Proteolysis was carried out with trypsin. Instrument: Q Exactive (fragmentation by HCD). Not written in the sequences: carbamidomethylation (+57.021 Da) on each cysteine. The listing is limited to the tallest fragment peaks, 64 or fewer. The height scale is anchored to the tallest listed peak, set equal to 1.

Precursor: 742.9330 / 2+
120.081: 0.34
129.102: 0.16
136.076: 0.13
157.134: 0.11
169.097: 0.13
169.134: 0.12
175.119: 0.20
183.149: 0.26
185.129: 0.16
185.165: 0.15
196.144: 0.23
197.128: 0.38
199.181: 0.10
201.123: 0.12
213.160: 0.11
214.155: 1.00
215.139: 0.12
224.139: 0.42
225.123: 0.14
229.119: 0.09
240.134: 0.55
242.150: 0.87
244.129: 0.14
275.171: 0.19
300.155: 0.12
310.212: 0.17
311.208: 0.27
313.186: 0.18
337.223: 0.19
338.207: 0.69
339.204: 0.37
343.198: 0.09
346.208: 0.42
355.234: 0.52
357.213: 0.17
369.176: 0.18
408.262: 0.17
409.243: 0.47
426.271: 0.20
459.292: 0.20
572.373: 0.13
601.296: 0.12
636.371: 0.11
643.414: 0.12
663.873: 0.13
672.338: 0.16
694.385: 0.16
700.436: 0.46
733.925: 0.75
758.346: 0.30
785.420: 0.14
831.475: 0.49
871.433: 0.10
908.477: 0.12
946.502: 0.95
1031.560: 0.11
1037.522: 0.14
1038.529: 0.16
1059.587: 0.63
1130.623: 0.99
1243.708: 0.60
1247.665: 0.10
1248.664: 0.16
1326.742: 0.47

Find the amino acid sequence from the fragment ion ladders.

The uncharged mass of the precursor at m/z 742.9330 (2+) is 1483.851 Da.

y series, read from the C-terminus, starting from water plus a proton (19.018):
y? 275.171: +256.153 = maybe K + Q; order not shown
y? 346.208: +71.037 = A
y? 459.292: +113.084 = L/I
y? 572.373: +113.081 = L/I
y? 643.414: +71.041 = A
y? 700.436: +57.022 = G
y? 831.475: +131.039 = M
y? 946.502: +115.027 = D
y? 1059.587: +113.085 = L/I
y? 1130.623: +71.036 = A
y? 1243.708: +113.085 = L/I
Last y ion to MH+: 241.15 = maybe L/I + Q; order not shown

For the b series, read from the N-terminus and start from a proton (1.007):
b2 242.150: +241.143 = maybe L/I + Q; order not shown
b3 355.234: +113.084 = L/I
b4 426.271: +71.037 = A
b? 785.420: +359.149 = an unread stretch

Result: [241.143 Da]LALDMGALLA[256.153 Da], incomplete where a mass is shown. I and L are not distinguished.

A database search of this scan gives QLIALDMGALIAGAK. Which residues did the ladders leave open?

The gap of 241.143 is QL, calculated 241.143.
The gap of 256.153 is GAK, calculated 256.154.
Whole peptide: calculated 1483.843 Da, measured 1483.851.

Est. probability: 99%
Peaks accounted for: y1-H2O at 129.10 | internal IA-CO at 157.13 | internal IA at 185.13 | y2-NH3 at 201.12 | a2 at 214.16 | b2-H2O at 224.14 | b2-NH3 at 225.12 | internal LD at 229.12 | b2 at 242.15 | y3 at 275.17 | internal ALD at 300.16 | internal IAGA at 313.19 | b3-H2O at 337.22 | b3-NH3 at 338.21 | y4 at 346.21 | b3 at 355.23 | b4-H2O at 408.26 | b4-NH3 at 409.24 | b4 at 426.27 | y5 at 459.29 | y6 at 572.37 | b6-H2O at 636.37 | y7 at 643.41 | y8 at 700.44 | parent-H2O++ at 733.93 | b7 at 785.42 | y9 at 831.48 | y10 at 946.50 | y11 at 1059.59 | y12 at 1130.62 | y13 at 1243.71